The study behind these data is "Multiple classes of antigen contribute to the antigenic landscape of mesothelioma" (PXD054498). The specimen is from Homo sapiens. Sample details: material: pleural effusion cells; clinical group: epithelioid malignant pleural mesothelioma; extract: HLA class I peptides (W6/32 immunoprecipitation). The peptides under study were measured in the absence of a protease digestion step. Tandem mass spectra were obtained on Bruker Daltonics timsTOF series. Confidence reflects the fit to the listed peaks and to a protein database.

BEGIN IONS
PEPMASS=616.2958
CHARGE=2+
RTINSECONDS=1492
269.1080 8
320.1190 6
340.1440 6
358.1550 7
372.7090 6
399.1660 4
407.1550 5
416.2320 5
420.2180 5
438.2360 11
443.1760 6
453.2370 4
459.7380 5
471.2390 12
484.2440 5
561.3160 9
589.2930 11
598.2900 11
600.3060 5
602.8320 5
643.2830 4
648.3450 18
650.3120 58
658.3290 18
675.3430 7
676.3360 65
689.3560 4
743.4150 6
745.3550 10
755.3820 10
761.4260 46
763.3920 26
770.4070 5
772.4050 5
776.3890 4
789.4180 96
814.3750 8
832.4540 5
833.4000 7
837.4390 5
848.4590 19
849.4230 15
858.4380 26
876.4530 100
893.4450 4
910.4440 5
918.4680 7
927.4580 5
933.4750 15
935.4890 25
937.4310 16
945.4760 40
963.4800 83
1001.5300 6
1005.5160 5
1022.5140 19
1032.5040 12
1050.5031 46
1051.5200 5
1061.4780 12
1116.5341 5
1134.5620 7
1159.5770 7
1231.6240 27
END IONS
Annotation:
269.1080 y(2)
443.1760 y(4)
561.3160 a(5)
589.2930 b(5)
643.2830 y(6)
648.3450 a(6)
658.3290 b(6)-H2O
676.3360 b(6)
761.4260 a(7)
772.4050 b(7)-NH3
789.4180 b(7)
848.4590 a(8)
858.4380 b(8)-H2O
876.4530 b(8)
935.4890 a(9)
945.4760 b(9)-H2O
963.4800 b(9)
1022.5140 a(10)
1032.5040 b(10)-H2O
1050.5031 b(10)
1051.5200 b(10) isotope
1061.4780 y(9)
Proposed sequence: AVRDFSLSSSY
ID confidence: near certain, 99%
Formula: C54H82N14O19
Calculated monoisotopic mass: 1230.5881 Da
Precursor error: -8.9 ppm
Explained intensity: 64%
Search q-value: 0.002
Protein match: Transient receptor potential cation channel subfamily M member 2 (TRPM2, O94759)
Species: Homo sapiens
Neutral mass: 1230.577 Da
Order not fixed by the main ion series: A1-V2, R3-F5